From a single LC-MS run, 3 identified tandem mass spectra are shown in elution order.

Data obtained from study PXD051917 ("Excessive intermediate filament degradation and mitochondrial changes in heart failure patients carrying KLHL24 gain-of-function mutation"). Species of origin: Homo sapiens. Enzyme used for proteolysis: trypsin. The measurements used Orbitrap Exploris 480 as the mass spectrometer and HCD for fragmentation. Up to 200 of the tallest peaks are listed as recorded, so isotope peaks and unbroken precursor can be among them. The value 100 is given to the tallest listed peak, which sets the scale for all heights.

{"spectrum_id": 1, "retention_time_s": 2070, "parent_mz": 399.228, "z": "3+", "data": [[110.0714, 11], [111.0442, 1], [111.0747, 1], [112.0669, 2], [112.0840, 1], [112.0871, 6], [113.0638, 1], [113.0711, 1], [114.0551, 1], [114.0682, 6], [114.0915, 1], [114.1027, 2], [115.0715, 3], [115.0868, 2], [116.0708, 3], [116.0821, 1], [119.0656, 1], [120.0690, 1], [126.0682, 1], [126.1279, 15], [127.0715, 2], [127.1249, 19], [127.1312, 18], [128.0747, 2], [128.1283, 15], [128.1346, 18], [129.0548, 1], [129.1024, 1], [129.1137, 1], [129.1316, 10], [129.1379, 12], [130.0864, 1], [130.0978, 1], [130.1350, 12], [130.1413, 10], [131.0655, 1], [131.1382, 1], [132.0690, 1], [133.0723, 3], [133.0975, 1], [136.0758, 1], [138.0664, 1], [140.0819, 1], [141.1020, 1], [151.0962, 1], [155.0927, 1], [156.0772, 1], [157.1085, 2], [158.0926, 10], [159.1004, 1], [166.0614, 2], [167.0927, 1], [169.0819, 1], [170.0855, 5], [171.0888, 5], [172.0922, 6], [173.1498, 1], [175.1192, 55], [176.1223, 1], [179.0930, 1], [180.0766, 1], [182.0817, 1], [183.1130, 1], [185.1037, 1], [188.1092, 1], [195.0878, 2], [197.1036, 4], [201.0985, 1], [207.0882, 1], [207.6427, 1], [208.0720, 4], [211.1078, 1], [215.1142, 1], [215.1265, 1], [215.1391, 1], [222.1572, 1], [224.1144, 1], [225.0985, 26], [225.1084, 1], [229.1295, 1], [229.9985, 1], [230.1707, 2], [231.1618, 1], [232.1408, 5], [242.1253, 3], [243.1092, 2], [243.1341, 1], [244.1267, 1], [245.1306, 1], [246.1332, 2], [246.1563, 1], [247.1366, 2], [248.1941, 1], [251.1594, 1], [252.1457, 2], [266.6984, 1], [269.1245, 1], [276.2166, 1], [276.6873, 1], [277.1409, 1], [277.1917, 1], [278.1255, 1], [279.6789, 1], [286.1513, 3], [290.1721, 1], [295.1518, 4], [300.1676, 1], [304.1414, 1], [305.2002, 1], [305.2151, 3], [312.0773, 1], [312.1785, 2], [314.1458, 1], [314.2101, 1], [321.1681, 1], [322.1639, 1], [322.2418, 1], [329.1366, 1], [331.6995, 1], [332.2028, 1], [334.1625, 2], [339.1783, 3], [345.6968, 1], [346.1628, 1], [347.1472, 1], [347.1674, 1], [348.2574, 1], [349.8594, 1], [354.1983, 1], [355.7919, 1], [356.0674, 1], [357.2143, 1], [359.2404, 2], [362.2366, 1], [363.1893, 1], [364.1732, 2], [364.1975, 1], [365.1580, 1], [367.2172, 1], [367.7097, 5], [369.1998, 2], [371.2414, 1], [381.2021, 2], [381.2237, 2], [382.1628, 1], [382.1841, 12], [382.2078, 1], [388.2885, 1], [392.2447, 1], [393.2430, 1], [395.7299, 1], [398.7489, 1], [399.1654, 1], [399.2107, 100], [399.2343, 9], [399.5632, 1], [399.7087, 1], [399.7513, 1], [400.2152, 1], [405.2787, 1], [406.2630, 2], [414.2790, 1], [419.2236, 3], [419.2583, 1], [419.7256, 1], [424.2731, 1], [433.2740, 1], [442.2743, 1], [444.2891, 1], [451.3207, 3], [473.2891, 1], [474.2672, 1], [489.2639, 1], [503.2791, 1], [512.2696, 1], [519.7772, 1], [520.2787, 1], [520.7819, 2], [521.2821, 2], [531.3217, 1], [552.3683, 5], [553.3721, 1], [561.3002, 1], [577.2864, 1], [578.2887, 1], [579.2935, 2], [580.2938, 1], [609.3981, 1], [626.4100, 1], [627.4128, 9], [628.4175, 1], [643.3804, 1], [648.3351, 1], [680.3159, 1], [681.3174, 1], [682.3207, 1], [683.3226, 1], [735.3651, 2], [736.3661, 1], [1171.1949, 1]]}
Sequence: (tmtpro)-RSSSDIAR, probability 99%
Peak annotations:
112.0871 imm(R-17)
126.1279 reporter ion
127.1249 reporter ion
127.1312 reporter ion
128.1283 reporter ion
128.1346 reporter ion
129.1137 imm(R)
129.1316 reporter ion
129.1379 reporter ion
130.1350 reporter ion
130.1413 reporter ion
131.1382 reporter ion
157.1085 y1-18
158.0926 y1-17
175.1192 y1
176.1223 y1 iso1
229.1295 y2-17
231.1618 b1^2+
246.1563 y2
305.2151 cleaved tag
359.2404 y3
419.2236 b5^2+
419.7256 b5^2+ iso1
474.2672 y4
531.3217 b2-17
561.3002 y5
648.3351 y6
735.3651 y7
736.3661 y7 iso1

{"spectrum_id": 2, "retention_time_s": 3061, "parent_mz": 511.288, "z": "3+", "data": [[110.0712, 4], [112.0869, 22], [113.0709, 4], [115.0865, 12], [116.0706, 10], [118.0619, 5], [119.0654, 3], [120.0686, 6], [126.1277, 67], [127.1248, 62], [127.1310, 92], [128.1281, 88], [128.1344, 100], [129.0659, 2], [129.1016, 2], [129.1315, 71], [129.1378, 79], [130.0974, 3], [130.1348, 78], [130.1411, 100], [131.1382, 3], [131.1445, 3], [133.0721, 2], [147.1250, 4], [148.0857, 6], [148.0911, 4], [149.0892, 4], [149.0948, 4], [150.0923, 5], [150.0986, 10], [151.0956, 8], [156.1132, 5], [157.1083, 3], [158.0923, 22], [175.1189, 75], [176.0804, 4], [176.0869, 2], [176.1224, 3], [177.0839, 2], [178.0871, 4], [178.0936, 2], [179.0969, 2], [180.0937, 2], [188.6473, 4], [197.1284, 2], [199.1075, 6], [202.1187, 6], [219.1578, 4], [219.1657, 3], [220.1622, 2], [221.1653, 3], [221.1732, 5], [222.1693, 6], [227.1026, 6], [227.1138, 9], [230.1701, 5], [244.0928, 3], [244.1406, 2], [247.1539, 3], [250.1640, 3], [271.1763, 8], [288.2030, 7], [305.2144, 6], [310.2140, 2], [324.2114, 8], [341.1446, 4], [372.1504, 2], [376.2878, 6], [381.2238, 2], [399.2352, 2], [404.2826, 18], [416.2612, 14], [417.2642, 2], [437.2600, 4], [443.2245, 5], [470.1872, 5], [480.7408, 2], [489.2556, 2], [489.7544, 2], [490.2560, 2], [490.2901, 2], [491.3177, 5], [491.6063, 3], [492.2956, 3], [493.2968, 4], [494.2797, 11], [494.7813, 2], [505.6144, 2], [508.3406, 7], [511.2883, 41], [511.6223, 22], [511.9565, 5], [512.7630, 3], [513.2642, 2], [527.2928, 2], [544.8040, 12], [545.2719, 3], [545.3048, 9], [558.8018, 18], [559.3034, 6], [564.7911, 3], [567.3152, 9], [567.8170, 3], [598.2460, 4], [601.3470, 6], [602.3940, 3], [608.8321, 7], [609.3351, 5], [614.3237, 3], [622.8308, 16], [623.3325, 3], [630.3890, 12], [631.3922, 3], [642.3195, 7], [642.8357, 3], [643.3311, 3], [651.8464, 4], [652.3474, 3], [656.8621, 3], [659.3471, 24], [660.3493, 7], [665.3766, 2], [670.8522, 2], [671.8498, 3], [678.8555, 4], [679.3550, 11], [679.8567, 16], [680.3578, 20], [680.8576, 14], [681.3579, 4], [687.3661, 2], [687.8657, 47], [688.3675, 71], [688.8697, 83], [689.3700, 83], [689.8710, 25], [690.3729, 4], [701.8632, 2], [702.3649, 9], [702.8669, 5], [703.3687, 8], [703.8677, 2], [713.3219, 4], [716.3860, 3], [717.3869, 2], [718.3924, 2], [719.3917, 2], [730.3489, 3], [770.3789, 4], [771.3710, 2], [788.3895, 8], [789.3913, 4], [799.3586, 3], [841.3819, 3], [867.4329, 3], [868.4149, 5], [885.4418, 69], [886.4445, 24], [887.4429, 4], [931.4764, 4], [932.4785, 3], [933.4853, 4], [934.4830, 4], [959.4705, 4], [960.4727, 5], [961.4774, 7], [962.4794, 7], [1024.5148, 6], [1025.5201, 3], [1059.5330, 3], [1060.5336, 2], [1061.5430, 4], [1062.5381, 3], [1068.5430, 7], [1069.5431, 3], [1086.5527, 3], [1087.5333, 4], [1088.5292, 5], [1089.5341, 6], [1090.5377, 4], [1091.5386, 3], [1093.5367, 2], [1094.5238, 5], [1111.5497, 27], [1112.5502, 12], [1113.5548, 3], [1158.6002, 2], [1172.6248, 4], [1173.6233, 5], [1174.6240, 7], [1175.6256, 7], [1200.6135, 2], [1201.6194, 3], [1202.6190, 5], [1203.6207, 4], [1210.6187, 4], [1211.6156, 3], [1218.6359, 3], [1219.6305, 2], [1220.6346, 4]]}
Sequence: (tmtpro)-VSRPENEQLR, probability 99%
Peak annotations:
112.0869 imm(R-17)
126.1277 reporter ion
127.1248 reporter ion
127.1310 reporter ion
128.1281 reporter ion
128.1344 reporter ion
129.1315 reporter ion
129.1378 reporter ion
130.1348 reporter ion
130.1411 reporter ion
131.1382 reporter ion
131.1445 reporter ion
157.1083 y1-18
158.0923 y1-17
175.1189 y1
176.1224 y1 iso1
271.1763 y2-17
288.2030 y2
305.2144 cleaved tag
324.2114 b3^2+
341.1446 int PEN
372.1504 int NEQ
376.2878 a1
399.2352 y3-17
404.2826 b1
416.2612 y3
417.2642 y3 iso1
437.2600 b5^2+
443.2245 y7^2+
470.1872 int PENE
491.3177 b2
494.2797 b6^2+
494.7813 b6^2+ iso1
505.6144 parent-17^3+
511.2883 parent^3+
511.6223 parent^3+ iso1
511.9565 parent^3+ iso2
527.2928 y4-18
558.8018 b7^2+
559.3034 b7^2+ iso1
564.7911 y9^2+
598.2460 int PENEQ
614.3237 b8-17^2+
622.8308 b8^2+
623.3325 b8^2+ iso1
630.3890 b3-17
631.3922 b3-17 iso1
642.3195 y5-17
659.3471 y5
660.3493 y5 iso1
770.3789 y6-18
788.3895 y6
789.3913 y6 iso1
867.4329 y7-18
868.4149 y7-17
885.4418 y7
886.4445 y7 iso1
887.4429 y7 iso2
1024.5148 y8-17
1025.5201 y8-17 iso1
1111.5497 y9-17
1112.5502 y9-17 iso1
1113.5548 y9-17 iso2

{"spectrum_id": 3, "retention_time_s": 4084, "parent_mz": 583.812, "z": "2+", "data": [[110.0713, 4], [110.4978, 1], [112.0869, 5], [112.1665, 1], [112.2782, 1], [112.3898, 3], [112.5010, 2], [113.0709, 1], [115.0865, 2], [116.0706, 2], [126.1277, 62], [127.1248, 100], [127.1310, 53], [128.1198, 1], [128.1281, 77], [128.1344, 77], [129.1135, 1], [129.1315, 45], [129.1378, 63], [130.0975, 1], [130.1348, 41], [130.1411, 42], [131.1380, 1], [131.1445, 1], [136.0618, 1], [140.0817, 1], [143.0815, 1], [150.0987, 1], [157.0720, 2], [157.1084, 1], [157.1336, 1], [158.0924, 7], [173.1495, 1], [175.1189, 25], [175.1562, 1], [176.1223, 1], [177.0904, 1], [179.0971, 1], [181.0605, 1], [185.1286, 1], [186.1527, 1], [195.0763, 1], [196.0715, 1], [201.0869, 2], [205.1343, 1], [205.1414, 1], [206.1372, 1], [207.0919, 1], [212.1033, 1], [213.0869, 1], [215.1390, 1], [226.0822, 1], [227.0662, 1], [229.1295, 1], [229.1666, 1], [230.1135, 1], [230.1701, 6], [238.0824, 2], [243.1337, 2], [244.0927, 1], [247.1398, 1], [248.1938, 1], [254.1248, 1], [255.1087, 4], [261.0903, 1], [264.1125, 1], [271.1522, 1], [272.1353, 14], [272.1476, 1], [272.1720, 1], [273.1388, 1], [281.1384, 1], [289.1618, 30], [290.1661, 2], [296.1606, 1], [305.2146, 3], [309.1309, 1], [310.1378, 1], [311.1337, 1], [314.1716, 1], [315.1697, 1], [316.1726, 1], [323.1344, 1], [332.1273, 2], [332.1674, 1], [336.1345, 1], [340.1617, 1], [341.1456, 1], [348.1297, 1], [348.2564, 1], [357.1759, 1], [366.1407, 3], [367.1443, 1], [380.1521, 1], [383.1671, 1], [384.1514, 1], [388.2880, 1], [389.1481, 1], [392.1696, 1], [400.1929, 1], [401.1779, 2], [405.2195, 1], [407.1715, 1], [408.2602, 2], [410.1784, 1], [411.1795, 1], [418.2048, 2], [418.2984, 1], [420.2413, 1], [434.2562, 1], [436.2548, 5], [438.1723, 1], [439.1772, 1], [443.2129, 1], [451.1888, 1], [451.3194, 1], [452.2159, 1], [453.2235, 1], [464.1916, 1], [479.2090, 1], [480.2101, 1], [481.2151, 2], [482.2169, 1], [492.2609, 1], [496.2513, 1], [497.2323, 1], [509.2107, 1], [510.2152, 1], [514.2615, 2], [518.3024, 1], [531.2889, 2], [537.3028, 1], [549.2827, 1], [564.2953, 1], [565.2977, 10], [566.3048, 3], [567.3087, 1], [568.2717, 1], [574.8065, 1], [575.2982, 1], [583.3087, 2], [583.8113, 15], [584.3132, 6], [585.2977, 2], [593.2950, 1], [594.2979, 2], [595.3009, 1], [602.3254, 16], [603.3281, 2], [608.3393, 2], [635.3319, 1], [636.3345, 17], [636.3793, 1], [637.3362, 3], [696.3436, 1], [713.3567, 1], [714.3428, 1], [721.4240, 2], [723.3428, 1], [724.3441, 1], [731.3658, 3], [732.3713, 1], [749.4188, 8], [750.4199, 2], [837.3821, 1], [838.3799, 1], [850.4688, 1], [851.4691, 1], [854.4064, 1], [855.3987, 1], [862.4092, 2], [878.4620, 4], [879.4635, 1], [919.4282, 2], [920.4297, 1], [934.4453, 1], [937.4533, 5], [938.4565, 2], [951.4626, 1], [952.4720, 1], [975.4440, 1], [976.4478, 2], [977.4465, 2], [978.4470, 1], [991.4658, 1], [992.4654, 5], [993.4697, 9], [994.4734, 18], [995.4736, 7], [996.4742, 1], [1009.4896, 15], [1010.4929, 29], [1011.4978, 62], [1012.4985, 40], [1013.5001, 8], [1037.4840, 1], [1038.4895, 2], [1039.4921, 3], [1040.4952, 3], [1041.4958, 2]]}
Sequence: (tmtpro)-MEALENR, probability 99%
Peak annotations:
112.0869 imm(R-17)
126.1277 reporter ion
127.1248 reporter ion
127.1310 reporter ion
128.1281 reporter ion
128.1344 reporter ion
129.1135 imm(R)
129.1315 reporter ion
129.1378 reporter ion
130.1348 reporter ion
130.1411 reporter ion
131.1380 reporter ion
131.1445 reporter ion
157.1084 y1-18
158.0924 y1-17
175.1189 y1
176.1223 y1 iso1
271.1522 y2-18
272.1353 y2-17
273.1388 y2-17 iso1
289.1618 y2
290.1661 y2 iso1
296.1606 int EAL-18
305.2146 cleaved tag
314.1716 int EAL
357.1759 int LEN
400.1929 y3-18
401.1779 y3-17
408.2602 a1
418.2048 y3
436.2548 b1
443.2129 int EALE
514.2615 y4-17
531.2889 y4
537.3028 a2
565.2977 b2
566.3048 b2 iso1
567.3087 b2 iso2
574.8065 parent-18^2+
575.2982 parent-17^2+
583.8113 parent^2+
584.3132 parent^2+ iso1
602.3254 y5
603.3281 y5 iso1
608.3393 a3
636.3345 b3
637.3362 b3 iso1
713.3567 y6-18
714.3428 y6-17
721.4240 a4
731.3658 y6
732.3713 y6 iso1
749.4188 b4
750.4199 b4 iso1
850.4688 a5
851.4691 a5 iso1
878.4620 b5
879.4635 b5 iso1